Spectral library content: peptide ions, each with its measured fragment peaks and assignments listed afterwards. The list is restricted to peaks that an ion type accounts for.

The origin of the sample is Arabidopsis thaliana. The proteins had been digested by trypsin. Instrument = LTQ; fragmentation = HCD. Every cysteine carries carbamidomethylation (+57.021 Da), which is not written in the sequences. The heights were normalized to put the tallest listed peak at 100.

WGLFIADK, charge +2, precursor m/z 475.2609
763.43|45[y7] 706.41|14[y6] 593.33|22[y5] 466.75|30[parent-NH3²⁺]
446.26|18[y4] 431.26|6[internal-GLFI] 333.18|32[y3] 318.18|21[internal-GLF]
262.14|21[y2] 261.16|25[internal-LF] 244.13|7[y2-H2O] 244.11|20[b2]
233.16|15[internal-LF-CO] 159.09|97[imm W] 147.11|40[y1] 130.09|22[y1-NH3]
129.10|46[y1-H2O] 120.08|100[imm F]
Match probability: 0.99

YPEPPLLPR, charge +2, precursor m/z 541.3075
821.49|18[y7] 692.45|76[y6] 595.39|23[y5] 459.77|10[y8²⁺]
390.16|14[b3] 346.73|100[y6²⁺] 298.20|13[y5²⁺] 272.17|12[y2]
261.12|26[b2] 233.13|25[a2] 175.12|29[y1] 136.08|66[imm Y]
102.06|13[imm E]
Match probability: 0.99

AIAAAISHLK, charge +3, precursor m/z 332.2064
668.41|24[y6] 597.37|15[y5] 484.29|22[y4] 334.71|7[y6²⁺]
260.20|20[y2] 185.13|24[b2] 157.13|100[a2] 147.11|56[y1]
130.09|26[y1-NH3] 129.10|74[y1-H2O] 110.07|22[imm H]
Match probability: 0.99

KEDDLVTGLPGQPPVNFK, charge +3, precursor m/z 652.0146
983.53|21[y9] 971.50|23[b9] 886.47|9[y8] 858.42|21[b8]
701.40|79[y6] 604.35|10[y5] 601.28|10[b5] 492.27|26[y9²⁺]
408.23|8[y3] 392.20|11[b7-H2O²⁺] 351.20|15[y6²⁺] 294.18|9[y2]
283.14|57[internal-PGQ] 147.11|25[y1] 130.09|11[y1-NH3] 129.10|42[y1-H2O]
120.08|100[imm F] 102.06|15[imm E] 101.07|28[imm Q]
Match probability: 0.99